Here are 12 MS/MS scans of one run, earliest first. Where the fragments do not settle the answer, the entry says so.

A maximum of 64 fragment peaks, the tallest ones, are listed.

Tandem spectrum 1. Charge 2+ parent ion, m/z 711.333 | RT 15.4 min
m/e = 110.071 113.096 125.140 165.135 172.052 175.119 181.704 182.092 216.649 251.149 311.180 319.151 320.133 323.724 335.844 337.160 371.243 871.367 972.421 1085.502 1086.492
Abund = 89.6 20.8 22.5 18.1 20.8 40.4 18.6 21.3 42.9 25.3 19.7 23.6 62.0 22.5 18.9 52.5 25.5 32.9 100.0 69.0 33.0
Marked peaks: 175.12 y1+ +R, 871.37 y6+, 972.42 y7+ +T, 1085.50 y8+ +L, 337.16 b3+ +QAH, 182.09 b2-H2O+, 319.15 b3-H2O+, 320.13 b3-NH3+, 251.15 int. HL, 110.07 imm. H
Assignment: QAHLTNQYM[Dioxidation]QR
Probability: 0.35

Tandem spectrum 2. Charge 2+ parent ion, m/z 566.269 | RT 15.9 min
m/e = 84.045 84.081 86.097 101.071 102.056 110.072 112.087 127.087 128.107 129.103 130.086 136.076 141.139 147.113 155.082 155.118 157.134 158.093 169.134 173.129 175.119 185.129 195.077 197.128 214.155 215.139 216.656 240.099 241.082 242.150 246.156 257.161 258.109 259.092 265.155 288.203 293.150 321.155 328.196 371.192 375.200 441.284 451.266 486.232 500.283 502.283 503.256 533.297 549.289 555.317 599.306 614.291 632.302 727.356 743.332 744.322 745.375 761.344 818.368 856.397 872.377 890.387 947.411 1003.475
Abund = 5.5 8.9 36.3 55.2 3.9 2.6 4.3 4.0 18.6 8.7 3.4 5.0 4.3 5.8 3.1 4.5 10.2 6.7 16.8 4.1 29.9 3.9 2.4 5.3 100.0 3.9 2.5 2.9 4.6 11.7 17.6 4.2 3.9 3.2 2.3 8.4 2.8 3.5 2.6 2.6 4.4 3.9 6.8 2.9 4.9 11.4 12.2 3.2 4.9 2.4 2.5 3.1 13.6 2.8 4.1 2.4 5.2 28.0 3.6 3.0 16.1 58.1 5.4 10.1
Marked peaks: 175.12 y1+ +R, 246.16 y2+ +A, 375.20 y3+ +E, 503.26 y4+ +Q, 632.30 y5+ +E, 761.34 y6+ +E, 890.39 y7+ +E, 1003.48 y8+ +L, 242.15 b2+ +[Carbamidomethyl]-AL, 371.19 b3+ +E, 158.09 y1-NH3+, 486.23 y4-NH3+, 614.29 y5-H2O+, 743.33 y6-H2O+, 744.32 y6-NH3+, 872.38 y7-H2O+, 101.07 a1+, 214.16 a2+, 240.10 int. EQ-H2O, 241.08 int. EE-H2O, 258.11 int. EQ, 259.09 int. EE, 84.05 imm. E-H2O, 86.10 imm. L/I, 102.06 imm. E, 112.09 imm. R-NH3
Assignment: [Carbamidomethyl]-ALEEEQEAR
Probability: 0.85
Explained intensity: 69%

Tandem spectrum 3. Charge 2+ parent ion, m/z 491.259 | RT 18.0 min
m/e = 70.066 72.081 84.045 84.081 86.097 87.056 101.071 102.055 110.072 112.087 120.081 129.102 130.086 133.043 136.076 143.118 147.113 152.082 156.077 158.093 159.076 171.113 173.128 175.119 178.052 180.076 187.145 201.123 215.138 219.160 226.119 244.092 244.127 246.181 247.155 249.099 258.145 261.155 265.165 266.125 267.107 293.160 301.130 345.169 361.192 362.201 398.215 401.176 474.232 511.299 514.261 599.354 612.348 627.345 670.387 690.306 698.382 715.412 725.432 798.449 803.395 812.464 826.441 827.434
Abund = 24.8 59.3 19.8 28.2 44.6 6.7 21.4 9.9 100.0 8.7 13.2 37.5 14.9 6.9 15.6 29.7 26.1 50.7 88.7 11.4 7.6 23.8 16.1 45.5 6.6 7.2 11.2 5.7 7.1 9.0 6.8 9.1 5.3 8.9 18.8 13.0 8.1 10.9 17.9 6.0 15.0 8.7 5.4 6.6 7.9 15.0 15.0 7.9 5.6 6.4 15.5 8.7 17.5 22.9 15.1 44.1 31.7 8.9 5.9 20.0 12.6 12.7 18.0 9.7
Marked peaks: 156.08 y1+ +H, 401.18 b3+ +RDE, 514.26 b4+ +L, 627.35 b5+ +L, 698.38 b6+ +A, 826.44 b7+ +Q, 266.13 y2-H2O+, 267.11 y2-NH3+, 226.12 y4-NH3++, 599.35 a5+, 670.39 a6+, 798.45 a7+, 84.05 imm. E-H2O, 86.10 imm. L/I, 101.07 imm. Q, 102.06 imm. E, 110.07 imm. H, 112.09 imm. R-NH3
Assignment: RDELLAQH
Probability: 0.95
Explained intensity: 38%

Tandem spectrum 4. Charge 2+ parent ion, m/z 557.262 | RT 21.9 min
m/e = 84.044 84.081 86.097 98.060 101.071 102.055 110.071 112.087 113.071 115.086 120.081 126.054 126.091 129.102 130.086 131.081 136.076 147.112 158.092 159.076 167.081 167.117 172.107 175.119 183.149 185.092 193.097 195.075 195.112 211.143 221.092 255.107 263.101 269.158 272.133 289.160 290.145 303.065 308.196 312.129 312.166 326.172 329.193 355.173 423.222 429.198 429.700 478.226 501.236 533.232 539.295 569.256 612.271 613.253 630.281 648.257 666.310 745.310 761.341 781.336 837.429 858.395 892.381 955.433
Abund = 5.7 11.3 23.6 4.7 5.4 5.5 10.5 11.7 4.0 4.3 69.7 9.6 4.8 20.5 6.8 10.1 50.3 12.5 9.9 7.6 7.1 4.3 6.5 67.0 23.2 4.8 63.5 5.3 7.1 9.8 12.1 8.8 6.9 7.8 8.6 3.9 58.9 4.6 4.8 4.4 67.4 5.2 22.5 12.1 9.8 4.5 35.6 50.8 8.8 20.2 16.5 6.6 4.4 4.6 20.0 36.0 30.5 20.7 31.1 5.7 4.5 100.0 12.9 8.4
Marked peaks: 175.12 y1+ +R, 290.15 y2+ +D, 533.23 y4+ +QD, 648.26 y5+ +D, 761.34 y6+ +L, 858.40 y7+ +P, 429.70 y7++, 478.23 y8++ +P, 159.08 b2+ +AS, 158.09 y1-NH3+, 272.13 y2-H2O+, 131.08 a2+, 167.08 int. SP-H2O, 167.12 int. PP-CO, 183.15 int. PL-CO, 185.09 int. SP, 195.11 int. PP, 211.14 int. PL, 308.20 int. PPL, 326.17 int. PLD, 423.22 int. PPLD, 569.26 int. PLDQD, 666.31 int. PPLDQD, 84.04 imm. Q-NH3, 86.10 imm. L/I, 101.07 imm. Q, 112.09 imm. R-NH3
Assignment: ASPPLDQDDR
Probability: 0.99
Explained intensity: 52%

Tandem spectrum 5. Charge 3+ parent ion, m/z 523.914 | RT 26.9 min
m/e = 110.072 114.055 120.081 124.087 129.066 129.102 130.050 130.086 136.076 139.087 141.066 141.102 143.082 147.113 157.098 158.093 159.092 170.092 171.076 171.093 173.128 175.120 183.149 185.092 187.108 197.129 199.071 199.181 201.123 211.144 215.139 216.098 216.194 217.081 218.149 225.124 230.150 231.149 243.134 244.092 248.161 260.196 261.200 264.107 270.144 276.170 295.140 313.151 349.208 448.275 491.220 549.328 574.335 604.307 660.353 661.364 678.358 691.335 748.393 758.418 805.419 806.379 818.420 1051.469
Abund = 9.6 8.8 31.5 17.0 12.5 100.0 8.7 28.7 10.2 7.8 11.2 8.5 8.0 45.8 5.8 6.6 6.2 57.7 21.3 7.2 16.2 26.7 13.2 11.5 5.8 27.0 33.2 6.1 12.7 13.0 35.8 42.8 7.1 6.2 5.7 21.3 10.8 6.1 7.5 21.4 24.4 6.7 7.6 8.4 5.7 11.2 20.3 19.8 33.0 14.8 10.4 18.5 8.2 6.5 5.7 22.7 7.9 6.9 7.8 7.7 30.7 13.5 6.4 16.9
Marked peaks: 147.11 y1+ +K, 248.16 y2+ +T, 349.21 y3+ +T, 448.28 y4+ +V, 549.33 y5+ +T, 678.36 y6+ +E, 1051.47 y9+ +DEE, 244.09 b2+ +[Carbamidomethyl]-GE, 129.10 y1-H2O+, 130.09 y1-NH3+, 230.15 y2-H2O+, 660.35 y6-H2O+, 216.10 a2+, 120.08 imm. F
Assignment: [Carbamidomethyl]-GEFKDEEETVTTK
Probability: 0.65
Runners-up: GE[Carbamidomethyl]FKDEEETVTTK 0.05
Localization is not certain.

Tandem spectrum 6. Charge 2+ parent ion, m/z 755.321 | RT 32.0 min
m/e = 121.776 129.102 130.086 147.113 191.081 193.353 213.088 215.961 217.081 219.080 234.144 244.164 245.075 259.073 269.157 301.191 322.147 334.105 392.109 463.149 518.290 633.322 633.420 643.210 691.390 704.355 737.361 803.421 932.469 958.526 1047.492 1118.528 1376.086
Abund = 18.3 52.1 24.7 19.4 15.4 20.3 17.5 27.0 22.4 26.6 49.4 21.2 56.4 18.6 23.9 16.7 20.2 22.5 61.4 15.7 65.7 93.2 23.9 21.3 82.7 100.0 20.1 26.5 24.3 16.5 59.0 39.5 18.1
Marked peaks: 147.11 y1+ +K, 234.14 y2+ +S, 518.29 y5+ +GNL, 633.32 y6+ +N[Deamidated], 704.36 y7+ +A, 803.42 y8+ +V, 932.47 y9+ +E, 1047.49 y10+ +D, 1118.53 y11+ +A, 245.08 b2+ +DE, 392.11 b3+ +M[Oxidation], 463.15 b4+ +A, 129.10 y1-H2O+, 130.09 y1-NH3+, 217.08 a2+, 219.08 int. M[Oxidation]A, 334.11 int. M[Oxidation]AD
Assignment: DEM[Oxidation]ADEVAN[Deamidated]GNLSK
Probability: 0.99
Explained intensity: 67%

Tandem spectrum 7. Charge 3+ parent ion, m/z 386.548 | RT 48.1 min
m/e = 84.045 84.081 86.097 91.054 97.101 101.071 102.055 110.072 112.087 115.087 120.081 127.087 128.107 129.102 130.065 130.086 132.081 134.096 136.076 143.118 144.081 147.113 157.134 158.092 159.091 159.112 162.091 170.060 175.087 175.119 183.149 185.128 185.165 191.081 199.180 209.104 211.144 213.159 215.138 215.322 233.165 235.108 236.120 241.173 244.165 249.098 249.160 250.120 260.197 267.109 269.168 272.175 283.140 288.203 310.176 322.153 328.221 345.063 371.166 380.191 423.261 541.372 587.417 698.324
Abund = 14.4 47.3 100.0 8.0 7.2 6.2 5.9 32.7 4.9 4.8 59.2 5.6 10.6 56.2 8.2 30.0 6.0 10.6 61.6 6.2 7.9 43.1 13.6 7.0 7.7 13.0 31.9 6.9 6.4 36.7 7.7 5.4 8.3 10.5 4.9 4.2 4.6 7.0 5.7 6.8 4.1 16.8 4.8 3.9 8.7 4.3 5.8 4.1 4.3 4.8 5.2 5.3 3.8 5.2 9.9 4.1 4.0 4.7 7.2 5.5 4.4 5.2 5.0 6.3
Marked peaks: none
Assignment: not identified

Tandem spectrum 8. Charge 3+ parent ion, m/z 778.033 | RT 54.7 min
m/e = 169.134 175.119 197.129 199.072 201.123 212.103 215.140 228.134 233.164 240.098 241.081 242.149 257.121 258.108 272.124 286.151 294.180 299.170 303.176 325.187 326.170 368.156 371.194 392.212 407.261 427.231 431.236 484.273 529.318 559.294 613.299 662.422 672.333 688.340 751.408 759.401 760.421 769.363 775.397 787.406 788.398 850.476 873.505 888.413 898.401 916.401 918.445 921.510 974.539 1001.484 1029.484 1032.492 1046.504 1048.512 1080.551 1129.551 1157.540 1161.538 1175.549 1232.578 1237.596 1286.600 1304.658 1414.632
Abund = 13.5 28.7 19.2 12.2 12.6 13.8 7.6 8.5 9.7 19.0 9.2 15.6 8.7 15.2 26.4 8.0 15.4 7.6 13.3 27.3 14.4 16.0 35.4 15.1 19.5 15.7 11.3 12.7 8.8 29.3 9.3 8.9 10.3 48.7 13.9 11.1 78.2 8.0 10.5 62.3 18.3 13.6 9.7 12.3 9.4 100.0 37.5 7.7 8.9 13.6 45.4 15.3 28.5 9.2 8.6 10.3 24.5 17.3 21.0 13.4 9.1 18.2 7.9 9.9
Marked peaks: 175.12 y1+ +R, 303.18 y2+ +Q, 431.24 y3+ +Q, 559.29 y4+ +Q, 688.34 y5+ +E, 787.41 y6+ +V, 918.45 y7+ +M, 1046.50 y8+ +Q, 1175.55 y9+ +E, 427.23 b3+ +[Acetyl]-RLD, 613.30 b5+ +GE, 916.40 b8+ +SSE, 1029.48 b9+ +L, 1157.54 b10+ +Q, 286.15 y2-NH3+, 1001.48 a9+, 1129.55 a10+, 240.10 int. QE-H2O, 242.15 int. LQ, 258.11 int. QE, 371.19 int. ELQ
Assignment: [Acetyl]-RLDGESSELQEQMVEQQQR
Probability: 0.65

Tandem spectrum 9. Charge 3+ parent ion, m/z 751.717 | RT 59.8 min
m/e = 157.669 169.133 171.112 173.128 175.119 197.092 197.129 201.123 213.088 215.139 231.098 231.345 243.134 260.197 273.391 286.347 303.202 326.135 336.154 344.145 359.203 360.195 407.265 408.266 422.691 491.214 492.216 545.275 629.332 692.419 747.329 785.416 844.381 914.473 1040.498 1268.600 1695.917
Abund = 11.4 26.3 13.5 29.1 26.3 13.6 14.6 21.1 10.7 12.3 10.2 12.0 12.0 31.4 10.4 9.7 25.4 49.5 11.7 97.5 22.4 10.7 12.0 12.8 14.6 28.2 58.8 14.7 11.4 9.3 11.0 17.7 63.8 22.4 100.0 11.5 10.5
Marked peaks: 175.12 y1+ +R, 359.20 y3+ +SP, 545.28 y5+ +AD, 747.33 y7+ +SD, 844.38 y8+ +P, 422.69 y8++, 1040.50 y10+ +PV, 629.33 b6+, 785.42 b8+ +GV, 914.47 b9+ +E
Assignment: KQSVAN[Deamidated]GVEISVPVPSDADSPR
Probability: 0.85
Explained intensity: 35%

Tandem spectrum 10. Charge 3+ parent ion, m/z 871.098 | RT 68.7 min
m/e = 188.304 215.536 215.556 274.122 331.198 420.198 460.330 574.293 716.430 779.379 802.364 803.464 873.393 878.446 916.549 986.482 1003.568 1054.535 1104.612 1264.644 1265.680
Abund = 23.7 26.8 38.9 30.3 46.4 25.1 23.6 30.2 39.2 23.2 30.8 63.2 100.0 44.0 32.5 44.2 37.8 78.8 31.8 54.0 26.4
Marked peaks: 716.43 y6+, 803.46 y7+ +S, 916.55 y8+ +L, 1003.57 y9+ +S, 1104.61 y10+ +T, 1264.64 y11+ +C[Carbamidomethyl], 802.36 b7+, 873.39 b8+ +A, 986.48 b9+ +I, 274.12 int. IC[Carbamidomethyl]
Assignment: KTQEDAEAIC[Carbamidomethyl]SLC[Carbamidomethyl]TSLSTQQIVK at M+1
Probability: 0.90
Explained intensity: 55%

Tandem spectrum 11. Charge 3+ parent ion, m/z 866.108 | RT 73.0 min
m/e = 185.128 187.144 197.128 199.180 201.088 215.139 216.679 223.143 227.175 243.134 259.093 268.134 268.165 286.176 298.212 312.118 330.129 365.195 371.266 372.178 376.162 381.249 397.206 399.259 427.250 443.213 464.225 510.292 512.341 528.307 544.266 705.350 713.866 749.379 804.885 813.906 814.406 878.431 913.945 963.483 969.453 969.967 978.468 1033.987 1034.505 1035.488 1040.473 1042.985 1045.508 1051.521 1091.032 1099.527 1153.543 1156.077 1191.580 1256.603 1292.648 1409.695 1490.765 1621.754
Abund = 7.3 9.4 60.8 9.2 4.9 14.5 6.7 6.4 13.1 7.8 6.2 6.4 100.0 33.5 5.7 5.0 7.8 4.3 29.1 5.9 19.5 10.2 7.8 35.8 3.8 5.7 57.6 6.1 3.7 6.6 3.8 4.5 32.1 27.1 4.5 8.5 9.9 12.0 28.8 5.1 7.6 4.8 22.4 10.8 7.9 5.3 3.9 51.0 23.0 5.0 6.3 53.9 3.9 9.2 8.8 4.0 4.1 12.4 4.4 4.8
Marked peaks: 464.23 y3+ +AW[Dioxidation]R, 1045.51 y8+, 713.87 y12++, 749.38 y13++ +A, 813.91 y14++ +E, 878.43 y15++ +E, 913.95 y16++ +A, 978.47 y17++ +E, 1042.99 y18++ +E, 1099.53 y19++ +I, 1156.08 y20++ +I, 1191.58 y21++ +A, 215.14 b2+ +LT, 286.18 b3+ +A, 399.26 b4+ +I, 512.34 b5+ +I, 376.16 y2-NH3+, 1409.70 y12-NH3+, 705.35 y12-NH3++, 804.89 y14-H2O++, 969.45 y17-H2O++, 969.97 y17-NH3++, 1033.99 y18-H2O++, 1091.03 y19-NH3++, 197.13 b2-H2O+, 268.17 b3-H2O+, 381.25 b4-H2O+, 187.14 a2+, 371.27 a4+, 185.13 int. AI, 199.18 int. II-CO, 201.09 int. EA, 227.18 int. II, 243.13 int. IE, 259.09 int. EE, 298.21 int. AII, 312.12 int. EEA-H2O, 330.13 int. EEA, 372.18 int. IEE, 443.21 int. IEEA, 814.41 y14++ 13C
Assignment: LTAIIEEAEEAPGARPQLQDAW[Dioxidation]R
Probability: 0.85
Explained intensity: 89%

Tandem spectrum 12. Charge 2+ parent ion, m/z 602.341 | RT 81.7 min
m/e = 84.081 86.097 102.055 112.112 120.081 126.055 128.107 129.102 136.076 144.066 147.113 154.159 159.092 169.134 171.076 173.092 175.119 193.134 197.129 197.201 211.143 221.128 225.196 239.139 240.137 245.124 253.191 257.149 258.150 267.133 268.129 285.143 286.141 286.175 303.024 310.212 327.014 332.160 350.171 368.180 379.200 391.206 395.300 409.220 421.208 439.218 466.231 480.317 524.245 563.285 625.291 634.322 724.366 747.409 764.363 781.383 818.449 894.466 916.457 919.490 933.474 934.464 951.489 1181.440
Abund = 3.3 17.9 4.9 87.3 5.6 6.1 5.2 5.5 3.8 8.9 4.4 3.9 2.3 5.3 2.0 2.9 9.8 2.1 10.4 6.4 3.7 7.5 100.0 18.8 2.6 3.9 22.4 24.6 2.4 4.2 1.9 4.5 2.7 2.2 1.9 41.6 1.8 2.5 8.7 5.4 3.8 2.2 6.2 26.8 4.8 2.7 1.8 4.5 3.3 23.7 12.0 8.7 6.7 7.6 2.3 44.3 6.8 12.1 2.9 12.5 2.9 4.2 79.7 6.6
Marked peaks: 175.12 y1+ +R, 409.22 y3+ +FS, 524.25 y4+ +D, 625.29 y5+ +T, 724.37 y6+ +V, 781.38 y7+ +G, 894.47 y8+ +L, 951.49 y9+ +G, 253.19 b2+ +[Delta:H(2)C(2)]-LL, 310.21 b3+ +G, 480.32 b5+ +LG, 245.12 y2-NH3+, 391.21 y3-H2O+, 764.36 y7-NH3+, 933.47 y9-H2O+, 934.46 y9-NH3+, 112.11 a1+, 225.20 a2+, 86.10 imm. L/I, 120.08 imm. F
Assignment: [Delta:H(2)C(2)]-LLGLGVTDFSR
Probability: 0.85
Explained intensity: 65%

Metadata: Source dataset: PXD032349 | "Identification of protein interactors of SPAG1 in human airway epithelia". The origin of the sample is Homo sapiens. Digest: trypsin. Instrument = Q Exactive HF; fragmentation = HCD.